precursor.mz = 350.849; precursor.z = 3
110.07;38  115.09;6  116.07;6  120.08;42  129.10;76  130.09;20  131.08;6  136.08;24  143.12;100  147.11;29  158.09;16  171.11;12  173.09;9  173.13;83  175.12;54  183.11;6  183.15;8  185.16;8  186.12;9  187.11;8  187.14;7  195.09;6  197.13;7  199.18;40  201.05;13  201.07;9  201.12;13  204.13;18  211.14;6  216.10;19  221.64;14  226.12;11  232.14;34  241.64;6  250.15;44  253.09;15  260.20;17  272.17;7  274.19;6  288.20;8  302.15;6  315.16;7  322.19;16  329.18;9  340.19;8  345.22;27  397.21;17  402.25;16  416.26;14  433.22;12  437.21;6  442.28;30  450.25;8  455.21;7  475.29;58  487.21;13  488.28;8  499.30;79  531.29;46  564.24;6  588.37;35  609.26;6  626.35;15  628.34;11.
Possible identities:
1. [+57.0215]-LDHGEPLGR - toss-up, 45%
2. LDH[+57.0215]GEPLGR - long shot, 20%
3. LDHGE[+57.0215]PLGR - long shot, 10%
4. LD[+57.0215]HGEPLGR - long shot, 10%
The doubt is over which residue is modified.
Observed mass: 1049.525 Da
Peak assignments (best match):
110.07 immonium H
143.12 a1
158.09 y1-NH3
171.11 b1
175.12 y1
221.64 y4²⁺
232.14 y2
345.22 y3
397.21 int GEPL
442.28 y4
609.26 b5
628.34 y6

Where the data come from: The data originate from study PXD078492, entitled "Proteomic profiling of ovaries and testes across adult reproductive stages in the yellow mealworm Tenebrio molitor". The analysed material came from Tenebrio molitor. The peptides result from digestion with trypsin. Instrument: Q Exactive HF; fragmentation: HCD.